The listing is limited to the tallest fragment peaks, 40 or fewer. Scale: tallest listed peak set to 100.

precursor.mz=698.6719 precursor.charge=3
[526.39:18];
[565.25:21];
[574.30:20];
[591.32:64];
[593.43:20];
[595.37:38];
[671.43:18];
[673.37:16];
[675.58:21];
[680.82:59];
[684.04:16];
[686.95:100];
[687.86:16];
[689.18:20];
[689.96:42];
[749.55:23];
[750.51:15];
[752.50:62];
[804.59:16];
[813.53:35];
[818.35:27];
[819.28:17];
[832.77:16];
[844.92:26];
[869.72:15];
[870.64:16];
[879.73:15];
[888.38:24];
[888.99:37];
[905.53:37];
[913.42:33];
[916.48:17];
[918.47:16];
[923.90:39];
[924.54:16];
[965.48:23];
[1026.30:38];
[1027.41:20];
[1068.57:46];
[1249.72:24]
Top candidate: TEAGIDYYIYSNINASTAK
Certainty: strong, 90%
Modified residues: none | Chemical formula: C93H140N22O33 | Precursor error: -0.7 ppm | Share of listed intensity explained: 43% | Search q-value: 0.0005 | Stretches of unproven order: T1-Y8, N12-I13, N14-A15, S16-K19
Fragment assignments: y6-NH3 (574.30); y6 (591.32); b10 2+ (595.37); b12-H2O 2+ (686.95); b13 2+ (752.50); y8 (818.35); y8 M+1 (819.28); b15 2+ (844.92); y9 (905.53); b8 (913.42); b18-H2O 2+ (965.48); y10 (1068.57)

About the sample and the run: The study's record names Bathymodiolus thermophilus and Bathymodiolus azoricus. Enzyme: trypsin. Expect fragment mass errors of up to 0.5 m/z.